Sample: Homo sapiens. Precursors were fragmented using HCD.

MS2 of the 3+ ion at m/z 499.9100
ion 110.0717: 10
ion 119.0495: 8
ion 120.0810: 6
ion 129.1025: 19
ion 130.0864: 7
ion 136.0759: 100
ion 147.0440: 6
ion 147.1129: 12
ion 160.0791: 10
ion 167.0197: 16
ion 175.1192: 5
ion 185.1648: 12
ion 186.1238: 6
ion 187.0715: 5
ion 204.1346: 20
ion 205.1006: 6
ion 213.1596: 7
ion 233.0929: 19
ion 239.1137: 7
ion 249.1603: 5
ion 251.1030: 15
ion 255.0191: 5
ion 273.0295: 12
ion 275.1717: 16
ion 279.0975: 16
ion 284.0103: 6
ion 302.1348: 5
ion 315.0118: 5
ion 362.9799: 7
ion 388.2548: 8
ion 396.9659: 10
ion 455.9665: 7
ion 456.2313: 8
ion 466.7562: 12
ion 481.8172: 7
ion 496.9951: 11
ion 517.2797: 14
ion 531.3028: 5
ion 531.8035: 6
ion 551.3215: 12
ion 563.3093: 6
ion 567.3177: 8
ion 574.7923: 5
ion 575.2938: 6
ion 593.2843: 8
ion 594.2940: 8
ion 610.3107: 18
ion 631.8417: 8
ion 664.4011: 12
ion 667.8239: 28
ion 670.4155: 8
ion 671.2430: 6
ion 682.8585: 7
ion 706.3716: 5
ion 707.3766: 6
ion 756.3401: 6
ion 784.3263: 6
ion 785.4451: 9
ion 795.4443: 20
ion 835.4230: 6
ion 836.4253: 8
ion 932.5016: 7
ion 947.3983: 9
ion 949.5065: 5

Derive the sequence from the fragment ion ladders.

Precursor m/z 499.9100, charge 3+, neutral mass 1496.708 Da.

In the y series, reading runs from the C-terminus and begins at water plus a proton (19.018):
y1 147.1129: +128.0951 = K
y2 204.1346: +57.0217 = G
y3 275.1717: +71.0371 = A
y4 388.2548: +113.0831 = L/I
y5 551.3215: +163.0667 = Y
y6 664.4011: +113.0796 = L/I
y7 795.4443: +131.0432 = M
y8 932.5016: +137.0573 = H
End of the y ladder to MH+: 565.21 = unidentified residues

From the N-terminus, the b series, with one proton (1.007) as its origin:
b2 279.0975: +278.0902 = a gap consistent with D + Y, or F + M, or M + M(+15.99)
b ion 947.3983: +668.3008 = unidentified residues

From b 279.0975, y 932.5016 and the neutral mass: 287.12 = a gap consistent with M + R, or T + W

Putting the steps together: [278.0902][287.12]HMLYLAGK. This is not a full sequence. I and L are not distinguished.

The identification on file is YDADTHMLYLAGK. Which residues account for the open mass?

- YD: calculated 278.090, observed 278.0902
- ADT: calculated 287.112, observed 287.12
Calculated mass 1496.697 Da; observed 1496.708 Da.

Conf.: 0.90
Assigned peaks:
136.08: imm(Y)
667.82: y12++
795.44: y7+
204.13: y2+
129.10: y1-H2O+
610.31: y11++
275.17: y3+
279.10: b2+
251.10: a2+
517.28: y9++
551.32: y5+
664.40: y6+
466.76: y8++
147.11: y1+
110.07: imm(H)
947.40: b8+
388.25: y4+
932.50: y8+
130.09: y1-NH3+
239.11: int. TH
575.29: y10++ isotope
186.12: y2-H2O+
574.79: y10++
187.07: int. DA